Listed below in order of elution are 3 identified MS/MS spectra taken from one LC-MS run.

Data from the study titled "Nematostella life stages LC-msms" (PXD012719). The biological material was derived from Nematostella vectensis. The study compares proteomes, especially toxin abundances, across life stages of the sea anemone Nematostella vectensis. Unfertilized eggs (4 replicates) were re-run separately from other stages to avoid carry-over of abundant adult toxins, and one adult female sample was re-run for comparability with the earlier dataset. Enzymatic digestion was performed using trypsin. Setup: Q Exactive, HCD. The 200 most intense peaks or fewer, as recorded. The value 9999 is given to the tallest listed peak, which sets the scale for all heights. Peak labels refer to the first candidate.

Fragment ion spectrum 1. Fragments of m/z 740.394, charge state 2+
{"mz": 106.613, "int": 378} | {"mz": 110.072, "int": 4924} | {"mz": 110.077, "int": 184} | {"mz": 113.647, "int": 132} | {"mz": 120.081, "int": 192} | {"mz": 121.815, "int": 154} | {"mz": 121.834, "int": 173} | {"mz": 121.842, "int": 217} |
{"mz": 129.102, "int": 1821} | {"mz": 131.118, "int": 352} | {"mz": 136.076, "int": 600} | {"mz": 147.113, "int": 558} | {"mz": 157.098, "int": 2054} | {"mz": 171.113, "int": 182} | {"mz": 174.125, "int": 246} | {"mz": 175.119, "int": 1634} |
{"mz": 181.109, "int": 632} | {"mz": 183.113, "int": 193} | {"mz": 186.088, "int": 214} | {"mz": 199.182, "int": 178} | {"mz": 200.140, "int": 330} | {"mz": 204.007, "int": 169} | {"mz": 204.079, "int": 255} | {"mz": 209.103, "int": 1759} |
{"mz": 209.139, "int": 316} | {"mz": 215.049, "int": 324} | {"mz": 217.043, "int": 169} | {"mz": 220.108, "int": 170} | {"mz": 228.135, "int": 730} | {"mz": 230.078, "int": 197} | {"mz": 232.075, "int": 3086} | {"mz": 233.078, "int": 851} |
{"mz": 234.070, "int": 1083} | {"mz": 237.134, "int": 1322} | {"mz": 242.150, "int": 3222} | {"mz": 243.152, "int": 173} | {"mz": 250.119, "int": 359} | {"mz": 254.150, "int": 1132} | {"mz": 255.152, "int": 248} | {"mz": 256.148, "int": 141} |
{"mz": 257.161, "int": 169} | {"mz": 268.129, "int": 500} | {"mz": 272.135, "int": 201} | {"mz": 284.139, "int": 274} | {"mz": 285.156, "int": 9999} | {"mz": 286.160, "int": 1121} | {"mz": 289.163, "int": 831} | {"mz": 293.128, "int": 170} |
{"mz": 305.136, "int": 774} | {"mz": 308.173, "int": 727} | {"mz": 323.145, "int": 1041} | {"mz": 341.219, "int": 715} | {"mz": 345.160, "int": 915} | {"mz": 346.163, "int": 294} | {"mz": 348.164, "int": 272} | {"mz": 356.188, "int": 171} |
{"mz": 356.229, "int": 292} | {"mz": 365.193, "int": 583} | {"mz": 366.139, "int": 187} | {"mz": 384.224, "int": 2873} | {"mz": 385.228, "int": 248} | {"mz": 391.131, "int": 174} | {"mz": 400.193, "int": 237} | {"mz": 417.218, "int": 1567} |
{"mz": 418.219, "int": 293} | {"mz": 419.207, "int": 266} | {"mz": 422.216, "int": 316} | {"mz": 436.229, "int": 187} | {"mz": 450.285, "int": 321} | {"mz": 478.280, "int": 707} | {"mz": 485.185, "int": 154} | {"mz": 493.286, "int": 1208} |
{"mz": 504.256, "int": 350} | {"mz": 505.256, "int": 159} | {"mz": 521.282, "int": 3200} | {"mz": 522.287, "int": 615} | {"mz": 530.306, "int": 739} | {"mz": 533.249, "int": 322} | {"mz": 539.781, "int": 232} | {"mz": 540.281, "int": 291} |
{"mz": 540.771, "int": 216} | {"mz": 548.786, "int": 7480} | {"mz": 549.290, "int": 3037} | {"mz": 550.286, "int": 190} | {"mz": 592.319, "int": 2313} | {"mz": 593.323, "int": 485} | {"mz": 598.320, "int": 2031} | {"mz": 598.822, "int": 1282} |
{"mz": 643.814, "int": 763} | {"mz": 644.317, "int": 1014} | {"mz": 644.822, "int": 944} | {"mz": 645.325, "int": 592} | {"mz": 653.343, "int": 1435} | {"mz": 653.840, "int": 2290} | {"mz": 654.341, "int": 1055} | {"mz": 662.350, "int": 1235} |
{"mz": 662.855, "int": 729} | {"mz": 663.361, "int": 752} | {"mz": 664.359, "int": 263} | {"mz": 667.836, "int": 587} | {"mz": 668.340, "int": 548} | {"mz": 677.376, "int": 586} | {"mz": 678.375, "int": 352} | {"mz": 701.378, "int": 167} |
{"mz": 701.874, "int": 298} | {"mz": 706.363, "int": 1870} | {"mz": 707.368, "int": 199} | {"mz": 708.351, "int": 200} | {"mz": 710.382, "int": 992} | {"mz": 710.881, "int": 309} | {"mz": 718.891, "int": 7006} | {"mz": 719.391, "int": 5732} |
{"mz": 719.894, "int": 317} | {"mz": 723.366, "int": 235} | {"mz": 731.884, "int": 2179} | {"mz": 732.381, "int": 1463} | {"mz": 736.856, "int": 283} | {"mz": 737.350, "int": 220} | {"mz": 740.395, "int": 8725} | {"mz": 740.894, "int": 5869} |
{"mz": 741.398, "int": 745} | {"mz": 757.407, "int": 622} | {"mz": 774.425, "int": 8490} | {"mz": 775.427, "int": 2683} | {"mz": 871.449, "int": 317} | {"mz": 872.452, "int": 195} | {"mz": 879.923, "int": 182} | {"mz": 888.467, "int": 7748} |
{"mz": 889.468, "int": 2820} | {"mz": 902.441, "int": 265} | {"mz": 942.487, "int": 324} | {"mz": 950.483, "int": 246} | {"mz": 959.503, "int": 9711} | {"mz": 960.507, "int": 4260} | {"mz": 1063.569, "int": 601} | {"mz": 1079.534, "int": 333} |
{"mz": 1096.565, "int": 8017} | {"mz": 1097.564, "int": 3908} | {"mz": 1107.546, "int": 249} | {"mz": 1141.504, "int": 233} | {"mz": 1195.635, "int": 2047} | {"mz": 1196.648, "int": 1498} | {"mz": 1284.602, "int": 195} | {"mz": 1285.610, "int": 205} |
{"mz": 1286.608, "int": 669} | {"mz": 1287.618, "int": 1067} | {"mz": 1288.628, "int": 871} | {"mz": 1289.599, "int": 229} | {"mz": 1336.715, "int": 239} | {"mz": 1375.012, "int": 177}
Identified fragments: y1 (175.12), y2 (289.16), y3 (417.22), y4 (530.31), y5 (677.38), y6 (774.43), y7 (888.47), y8 (959.50), y9 (1096.57), y9^2 (548.79), y10 (1195.64), y10^2 (598.32), y11^2 (662.35), b1 (157.10), b2 (285.16), b3 (384.22), b4 (521.28), b5 (592.32), b6 (706.36), b8 (950.48), b9 (1063.57), b11^2 (653.34), y2-17 (272.14), y3-17 (400.19), y6-17 (757.41), y7-17 (871.45), y7-17^2 (436.23), y8-17 (942.49), y9-17 (1079.53), y11-17^2 (653.84), b2-17 (268.13), b4-17 (504.26), a1 (129.10), a2 (257.16), a3 (356.23), a4 (493.29), precursor-17^2 (731.88), precursor^2 (740.40), internal-HA-28 (181.11), internal-AN (186.09), internal-QV-28 (200.14), internal-HA (209.10), internal-VH-28 (209.14), internal-QV (228.14), internal-VH (237.13), internal-LQ (242.15), internal-VHA (308.17), internal-HAN (323.15), internal-QVH (365.19), internal-VHAN (422.22), immonium H (110.07), immonium F (120.08), internal-LQ 13C (243.15), b2 13C (286.16), b3 13C (385.23), y3 13C (418.22), b4-17 13C (505.26), b4 13C (522.29), y9^2 13C (549.29), b5 13C (593.32), y10^2 13C (598.82), y11-17^2 13C (654.34), y11^2 13C (662.86), y11^2 13C2 (663.36), y5 13C (678.38), b6 13C (707.37), precursor-17^2 13C (732.38), precursor^2 13C (740.89), precursor^2 13C2 (741.40), y6 13C (775.43), y7-17 13C (872.45), y7 13C (889.47), y8 13C (960.51), y9 13C (1097.56), y10 13C (1196.65)
Proposed peptides: {"(+43.01)-IQVHANPFLQNR": 0.85}
Bonds covered: 11 of 11
From protein: Vitellogenin (NEMVEDRAFT_v1g205229, A7S177)
Position in protein: 1439-1450
Neutral mass: 1478.773 Da

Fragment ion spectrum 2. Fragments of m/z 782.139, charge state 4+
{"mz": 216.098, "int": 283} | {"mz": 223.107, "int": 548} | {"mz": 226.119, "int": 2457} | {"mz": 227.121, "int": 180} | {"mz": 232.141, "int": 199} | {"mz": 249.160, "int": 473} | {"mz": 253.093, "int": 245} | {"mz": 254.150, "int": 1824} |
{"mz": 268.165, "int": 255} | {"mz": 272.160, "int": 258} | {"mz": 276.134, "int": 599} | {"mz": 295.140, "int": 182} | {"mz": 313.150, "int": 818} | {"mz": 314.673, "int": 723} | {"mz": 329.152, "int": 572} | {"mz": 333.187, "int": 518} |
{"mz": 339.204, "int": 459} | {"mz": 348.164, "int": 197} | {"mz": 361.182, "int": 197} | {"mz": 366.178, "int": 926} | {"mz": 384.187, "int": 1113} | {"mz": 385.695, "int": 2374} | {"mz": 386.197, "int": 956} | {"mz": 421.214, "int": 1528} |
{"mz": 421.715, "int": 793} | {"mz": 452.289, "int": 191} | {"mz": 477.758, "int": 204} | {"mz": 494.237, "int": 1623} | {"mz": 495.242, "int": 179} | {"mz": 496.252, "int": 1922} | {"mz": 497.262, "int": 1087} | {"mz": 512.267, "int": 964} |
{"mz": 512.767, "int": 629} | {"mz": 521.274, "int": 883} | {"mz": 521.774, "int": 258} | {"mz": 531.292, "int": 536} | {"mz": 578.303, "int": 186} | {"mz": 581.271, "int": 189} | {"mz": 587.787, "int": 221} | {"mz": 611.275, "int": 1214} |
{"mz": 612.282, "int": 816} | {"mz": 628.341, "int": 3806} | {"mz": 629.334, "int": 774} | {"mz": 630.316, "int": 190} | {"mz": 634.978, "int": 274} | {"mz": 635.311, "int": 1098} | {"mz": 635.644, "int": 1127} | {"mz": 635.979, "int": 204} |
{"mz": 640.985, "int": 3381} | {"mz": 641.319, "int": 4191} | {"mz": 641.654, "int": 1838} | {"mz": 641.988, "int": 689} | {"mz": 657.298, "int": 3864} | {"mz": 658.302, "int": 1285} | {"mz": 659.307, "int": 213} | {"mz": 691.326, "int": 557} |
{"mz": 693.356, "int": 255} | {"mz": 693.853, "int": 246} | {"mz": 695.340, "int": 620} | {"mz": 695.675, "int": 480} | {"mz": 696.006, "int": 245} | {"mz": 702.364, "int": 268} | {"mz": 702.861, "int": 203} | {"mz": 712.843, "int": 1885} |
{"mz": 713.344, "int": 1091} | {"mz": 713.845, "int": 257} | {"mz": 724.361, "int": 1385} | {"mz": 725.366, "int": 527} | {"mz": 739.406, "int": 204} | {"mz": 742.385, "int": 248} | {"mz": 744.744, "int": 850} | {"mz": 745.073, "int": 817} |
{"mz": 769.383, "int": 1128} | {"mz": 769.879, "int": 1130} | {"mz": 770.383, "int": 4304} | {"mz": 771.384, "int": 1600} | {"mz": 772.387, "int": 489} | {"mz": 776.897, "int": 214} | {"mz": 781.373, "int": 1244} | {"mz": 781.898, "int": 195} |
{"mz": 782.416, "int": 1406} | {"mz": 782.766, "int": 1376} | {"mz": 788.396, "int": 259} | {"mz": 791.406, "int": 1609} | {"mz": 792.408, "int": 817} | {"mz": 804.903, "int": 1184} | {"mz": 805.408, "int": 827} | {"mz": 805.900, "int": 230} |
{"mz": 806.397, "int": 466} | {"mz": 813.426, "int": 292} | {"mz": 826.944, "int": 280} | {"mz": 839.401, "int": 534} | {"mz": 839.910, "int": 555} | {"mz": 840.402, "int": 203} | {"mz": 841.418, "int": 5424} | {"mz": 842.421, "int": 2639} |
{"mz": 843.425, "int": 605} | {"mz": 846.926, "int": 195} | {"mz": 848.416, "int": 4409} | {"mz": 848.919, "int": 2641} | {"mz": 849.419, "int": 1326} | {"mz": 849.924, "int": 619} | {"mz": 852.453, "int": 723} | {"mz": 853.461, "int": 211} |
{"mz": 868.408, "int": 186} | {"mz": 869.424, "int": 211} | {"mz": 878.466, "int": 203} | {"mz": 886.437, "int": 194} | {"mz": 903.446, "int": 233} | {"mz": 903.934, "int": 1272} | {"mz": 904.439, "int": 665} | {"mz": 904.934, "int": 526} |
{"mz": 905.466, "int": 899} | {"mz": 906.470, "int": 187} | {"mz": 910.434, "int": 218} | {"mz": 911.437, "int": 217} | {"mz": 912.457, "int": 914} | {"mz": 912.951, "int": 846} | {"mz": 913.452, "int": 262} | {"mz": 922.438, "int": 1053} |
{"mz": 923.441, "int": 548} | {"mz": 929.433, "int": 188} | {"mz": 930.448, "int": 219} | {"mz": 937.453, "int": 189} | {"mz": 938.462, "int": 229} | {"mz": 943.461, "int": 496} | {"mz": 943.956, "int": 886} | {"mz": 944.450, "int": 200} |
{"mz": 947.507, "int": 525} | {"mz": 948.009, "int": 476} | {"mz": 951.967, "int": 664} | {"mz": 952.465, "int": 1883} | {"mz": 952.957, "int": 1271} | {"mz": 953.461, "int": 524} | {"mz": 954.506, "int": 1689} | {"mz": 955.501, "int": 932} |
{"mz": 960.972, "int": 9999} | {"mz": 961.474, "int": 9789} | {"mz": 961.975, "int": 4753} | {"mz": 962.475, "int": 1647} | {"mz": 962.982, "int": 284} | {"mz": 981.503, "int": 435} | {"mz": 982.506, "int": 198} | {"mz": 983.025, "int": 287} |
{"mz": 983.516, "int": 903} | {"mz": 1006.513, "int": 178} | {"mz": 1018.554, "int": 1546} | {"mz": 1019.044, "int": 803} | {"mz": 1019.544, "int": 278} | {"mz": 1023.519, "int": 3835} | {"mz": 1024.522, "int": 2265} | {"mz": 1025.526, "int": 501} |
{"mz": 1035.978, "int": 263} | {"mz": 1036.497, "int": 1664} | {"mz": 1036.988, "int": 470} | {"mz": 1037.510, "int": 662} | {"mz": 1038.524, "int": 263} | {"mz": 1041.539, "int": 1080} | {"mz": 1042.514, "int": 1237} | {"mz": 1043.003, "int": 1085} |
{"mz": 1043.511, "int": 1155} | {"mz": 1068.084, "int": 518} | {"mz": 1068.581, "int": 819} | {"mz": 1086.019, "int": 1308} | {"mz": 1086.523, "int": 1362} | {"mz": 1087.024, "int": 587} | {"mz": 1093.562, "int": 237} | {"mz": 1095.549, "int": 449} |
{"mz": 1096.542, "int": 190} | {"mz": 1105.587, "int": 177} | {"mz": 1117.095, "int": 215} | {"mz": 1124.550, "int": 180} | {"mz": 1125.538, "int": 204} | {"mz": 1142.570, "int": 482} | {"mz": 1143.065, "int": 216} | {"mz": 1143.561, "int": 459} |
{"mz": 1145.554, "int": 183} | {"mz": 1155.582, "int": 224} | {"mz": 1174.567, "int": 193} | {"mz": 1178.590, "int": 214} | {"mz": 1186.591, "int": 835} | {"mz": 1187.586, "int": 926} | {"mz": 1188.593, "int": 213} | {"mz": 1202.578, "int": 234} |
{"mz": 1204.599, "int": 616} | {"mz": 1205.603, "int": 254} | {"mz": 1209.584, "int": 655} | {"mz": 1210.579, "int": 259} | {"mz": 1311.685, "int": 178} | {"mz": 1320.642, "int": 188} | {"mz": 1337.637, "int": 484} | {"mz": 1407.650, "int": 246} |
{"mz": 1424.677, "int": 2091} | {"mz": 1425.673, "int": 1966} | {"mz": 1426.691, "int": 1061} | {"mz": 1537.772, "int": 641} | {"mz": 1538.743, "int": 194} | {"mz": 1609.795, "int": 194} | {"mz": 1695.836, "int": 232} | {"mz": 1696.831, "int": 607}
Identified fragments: y2 (232.14), y3 (333.19), y4 (496.25), y5 (611.28), y6 (724.36), y7 (852.45), y8 (981.50), y9 (1095.55), y10 (1209.58), y11 (1337.64), y12 (1424.68), y12^2 (712.84), y13 (1537.77), y13^2 (769.38), y14^2 (804.90), y15 (1695.84), y15^2 (848.42), y16^2 (912.46), y17^2 (960.97), y17^3 (640.99), y18^2 (1042.51), y18^3 (695.34), y19^2 (1086.02), y20^2 (1142.57), b2 (253.09), b3 (366.18), b4 (494.24), b5 (657.30), b5^2 (329.15), b6 (770.38), b6^2 (385.70), b7 (841.42), b7^2 (421.21), b8 (954.51), b8^2 (477.76), b9 (1041.54), b9^2 (521.27), b10 (1204.60), y12-17 (1407.65), y16-18^2 (903.45), y16-17^2 (903.93), y17-18^2 (951.97), y17-17^2 (952.47), b3-18 (348.16), b9-18 (1023.52), b9-18^2 (512.27), b10-18 (1186.59), b10-17 (1187.59), a6 (742.39), a7 (813.43), internal-QS (216.10), internal-PQ (226.12), internal-AIS-18 (254.15), internal-AIS (272.16), internal-PQS-18 (295.14), internal-PQS (313.15), internal-PQSA (384.19), internal-PQ 13C (227.12), b6^2 13C (386.20), b7^2 13C (421.72), b4 13C (495.24), b9-18^2 13C (512.77), b9^2 13C (521.77), y5 13C (612.28), y17^3 13C (641.32), y17^3 13C2 (641.65), y17^3 13C3 (641.99), b5 13C (658.30), b5 13C2 (659.31), y18^3 13C (695.68), y18^3 13C2 (696.01), y12^2 13C (713.34), y12^2 13C2 (713.85), y6 13C (725.37), y13^2 13C (769.88), b6 13C (771.38), b6 13C2 (772.39), y14^2 13C (805.41), b7 13C (842.42), b7 13C2 (843.43), y15^2 13C (848.92), y15^2 13C2 (849.42), y15^2 13C3 (849.92), y7 13C (853.46), y16-17^2 13C (904.44), y16-17^2 13C2 (904.93), y16^2 13C (912.95), y16^2 13C2 (913.45), y17^2 13C (961.47), y17^2 13C2 (961.98), y17^2 13C3 (962.48), y8 13C (982.51), b9-18 13C (1024.52), b9-18 13C2 (1025.53), y19^2 13C (1086.52), y19^2 13C2 (1087.02), y20^2 13C (1143.07), y20^2 13C2 (1143.56), b10-17 13C (1188.59), b10 13C (1205.60), y10 13C (1210.58), y12 13C (1425.67), y15 13C (1696.83)
Proposed peptides: {"HDLQYLAISYPQSAISQNNEKLDYTGR as its M+1 isotope": 0.99}
Bonds covered: 24 of 26
From protein: Protein DD3-3 (NEMVEDRAFT_v1g100529, A7S197)
Position in protein: 492-518
Neutral mass: 3124.527 Da (M+1 peak)

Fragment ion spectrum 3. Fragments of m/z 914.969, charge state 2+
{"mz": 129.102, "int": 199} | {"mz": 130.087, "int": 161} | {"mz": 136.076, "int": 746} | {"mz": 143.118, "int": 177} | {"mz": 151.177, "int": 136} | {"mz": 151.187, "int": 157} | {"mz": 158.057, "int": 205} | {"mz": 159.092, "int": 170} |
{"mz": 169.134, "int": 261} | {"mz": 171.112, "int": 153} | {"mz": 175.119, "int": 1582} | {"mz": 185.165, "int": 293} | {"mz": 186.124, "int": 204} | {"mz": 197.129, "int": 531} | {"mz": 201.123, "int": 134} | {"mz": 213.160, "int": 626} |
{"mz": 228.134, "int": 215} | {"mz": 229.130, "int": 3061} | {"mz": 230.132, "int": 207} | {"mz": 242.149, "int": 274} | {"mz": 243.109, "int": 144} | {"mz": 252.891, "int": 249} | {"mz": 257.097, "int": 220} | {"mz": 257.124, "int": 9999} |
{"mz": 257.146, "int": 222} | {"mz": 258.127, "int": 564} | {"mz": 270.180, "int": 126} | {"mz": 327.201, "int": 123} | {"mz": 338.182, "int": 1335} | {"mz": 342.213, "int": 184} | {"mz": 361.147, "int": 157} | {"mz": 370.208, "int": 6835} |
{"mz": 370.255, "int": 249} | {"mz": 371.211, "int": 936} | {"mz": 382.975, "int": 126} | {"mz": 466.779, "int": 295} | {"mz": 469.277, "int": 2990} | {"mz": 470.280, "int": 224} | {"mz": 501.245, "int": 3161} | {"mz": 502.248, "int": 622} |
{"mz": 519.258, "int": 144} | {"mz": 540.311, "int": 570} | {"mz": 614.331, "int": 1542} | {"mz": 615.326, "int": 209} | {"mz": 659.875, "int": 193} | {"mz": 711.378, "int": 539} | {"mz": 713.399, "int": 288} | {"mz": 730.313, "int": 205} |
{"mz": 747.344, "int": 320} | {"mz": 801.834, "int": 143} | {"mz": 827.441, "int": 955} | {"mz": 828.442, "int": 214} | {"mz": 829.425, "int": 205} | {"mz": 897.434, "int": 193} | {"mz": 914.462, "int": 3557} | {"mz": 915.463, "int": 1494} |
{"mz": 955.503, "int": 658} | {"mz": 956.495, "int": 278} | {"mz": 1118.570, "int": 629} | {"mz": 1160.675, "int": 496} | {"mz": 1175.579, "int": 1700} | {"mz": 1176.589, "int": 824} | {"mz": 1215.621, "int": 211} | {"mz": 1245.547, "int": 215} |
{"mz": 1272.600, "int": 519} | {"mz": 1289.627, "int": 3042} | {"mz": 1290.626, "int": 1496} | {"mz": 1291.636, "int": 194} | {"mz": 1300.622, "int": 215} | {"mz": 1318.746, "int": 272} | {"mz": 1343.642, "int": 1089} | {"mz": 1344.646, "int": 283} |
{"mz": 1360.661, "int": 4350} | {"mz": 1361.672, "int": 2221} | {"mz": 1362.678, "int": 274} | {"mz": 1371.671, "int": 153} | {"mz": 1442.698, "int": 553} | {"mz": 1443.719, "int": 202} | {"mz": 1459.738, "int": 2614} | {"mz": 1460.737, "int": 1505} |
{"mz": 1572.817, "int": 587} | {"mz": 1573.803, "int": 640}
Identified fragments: y1 (175.12), y2 (338.18), y3 (501.25), y4 (614.33), y5 (713.40), y6 (827.44), y7 (955.50), y8 (1118.57), y9 (1175.58), y10 (1289.63), y11 (1360.66), y12 (1459.74), y13 (1572.82), b2 (158.06), b3 (257.12), b4 (370.21), b5 (469.28), b6 (540.31), b8 (711.38), b12 (1215.62), y10-17 (1272.60), y11-17 (1343.64), y12-17 (1442.70), a3 (229.13), a4 (342.21), internal-VA-28 (143.12), internal-VA (171.11), internal-VI-28 (185.17), internal-VI (213.16), internal-QN (243.11), internal-GVI (270.18), internal-NVI (327.20), immonium Y (136.08), a3 13C (230.13), b3 13C (258.13), b4 13C (371.21), b5 13C (470.28), y3 13C (502.25), y6 13C (828.44), y9 13C (1176.59), y10 13C (1290.63), y10 13C2 (1291.64), y11-17 13C (1344.65), y11 13C (1361.67), y11 13C2 (1362.68), y12 13C (1460.74)
Proposed peptides: {"(+43.01)-GGVIVANGYQNVIYYR": 0.90}
Bonds covered: 14 of 15
From protein: 3-keto-disaccharide hydrolase domain-containing protein (NEMVEDRAFT_v1g246689, A7SQ30)
Position in protein: 544-559
Neutral mass: 1827.923 Da